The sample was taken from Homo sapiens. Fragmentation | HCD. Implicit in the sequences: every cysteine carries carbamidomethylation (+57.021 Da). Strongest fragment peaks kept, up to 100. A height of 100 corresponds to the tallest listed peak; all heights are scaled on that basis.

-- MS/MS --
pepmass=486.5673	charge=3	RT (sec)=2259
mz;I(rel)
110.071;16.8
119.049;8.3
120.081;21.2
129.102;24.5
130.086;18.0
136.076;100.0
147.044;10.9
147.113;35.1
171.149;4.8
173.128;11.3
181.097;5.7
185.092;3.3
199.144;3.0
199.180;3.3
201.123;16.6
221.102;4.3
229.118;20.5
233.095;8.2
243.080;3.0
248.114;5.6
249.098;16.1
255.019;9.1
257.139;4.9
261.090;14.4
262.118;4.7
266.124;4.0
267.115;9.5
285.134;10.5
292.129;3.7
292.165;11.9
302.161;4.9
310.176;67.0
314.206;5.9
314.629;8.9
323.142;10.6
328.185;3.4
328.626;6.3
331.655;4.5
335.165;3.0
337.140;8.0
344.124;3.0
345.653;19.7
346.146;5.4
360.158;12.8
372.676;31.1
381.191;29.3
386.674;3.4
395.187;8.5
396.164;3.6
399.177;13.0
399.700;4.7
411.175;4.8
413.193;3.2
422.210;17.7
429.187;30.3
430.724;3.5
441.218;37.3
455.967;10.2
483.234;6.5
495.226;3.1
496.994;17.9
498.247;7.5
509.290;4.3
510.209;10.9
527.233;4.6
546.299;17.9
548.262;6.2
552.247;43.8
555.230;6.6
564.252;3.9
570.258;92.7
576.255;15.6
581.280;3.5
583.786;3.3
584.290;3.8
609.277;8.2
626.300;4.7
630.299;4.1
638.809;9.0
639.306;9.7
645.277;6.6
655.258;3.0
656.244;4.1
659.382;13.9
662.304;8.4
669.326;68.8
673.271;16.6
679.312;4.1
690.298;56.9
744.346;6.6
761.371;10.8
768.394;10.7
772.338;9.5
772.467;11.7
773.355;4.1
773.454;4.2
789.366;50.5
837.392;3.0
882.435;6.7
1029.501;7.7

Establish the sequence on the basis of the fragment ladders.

A neutral mass of 1456.680 Da follows from the precursor at m/z 486.5673 with charge 3+.

Start at 19.018 (water plus a proton) and follow the y series from the C-terminus:
y1 147.113: +128.095 = K
y2 310.176: +163.063 = Y
y3 441.218: +131.042 = M
y4 570.258: +129.040 = E
y5 669.326: +99.068 = V
y6 768.394: +99.068 = V
y7 882.435: +114.041 = N
y8 1029.501: +147.066 = F
Remaining mass between the last y ion and MH+: 428.19 = an open gap

b series, read from the N-terminus, starting from a proton (1.007):
b2 292.129: +291.122 = a gap that could be Q + Y
b3 429.187: +137.058 = H
b4 576.255: +147.068 = F
b5 690.298: +114.043 = N
b6 789.366: +99.068 = V

What the steps support is [291.122 Da]HFNVVEMYK; they leave the rest open.

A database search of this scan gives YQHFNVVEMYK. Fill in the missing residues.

291.122 Da is YQ, whose residues add up to 291.122.
Whole peptide: calculated 1456.681 Da, measured 1456.680.

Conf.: 99%
Identified fragments: 110.071: immonium H; 120.081: immonium F; 129.102: y1-H2O; 130.086: y1-NH3; 136.076: immonium Y; 147.113: y1; 171.149: int(VV-CO); 199.144: int(VV); 201.123: int(VE-CO); 229.118: int(VE); 233.095: int(EM-CO); 243.080: int(EM-H2O); 257.139: int(HF-CO); 261.090: int(EM); 262.118: int(FN); 266.124: int(QH); 285.134: int(HF); 292.129: b2; 292.165: y2-H2O; 310.176: y2; 328.185: int(VVE); 335.165: y5++; 337.140: b5-NH3++; 345.653: b5++; 360.158: int(VEM); 386.674: b6-NH3++; 395.187: b6++; 399.177: int(HFN); 411.175: b3-H2O; 413.193: int(QHF); 429.187: b3; 441.218: y3; 498.247: int(HFNV); 527.233: int(QHFN); 548.262: a4; 552.247: y4-H2O; 570.258: y4; 576.255: b4; 583.786: y9++; 584.290: y9++ 13C; 638.809: y10-H2O++; 639.306: y10-NH3++; 662.304: a5; 669.326: y5; 673.271: b5-NH3; 690.298: b5; 761.371: a6; 768.394: y6; 772.338: b6-NH3; 789.366: b6; 882.435: y7; 1029.501: y8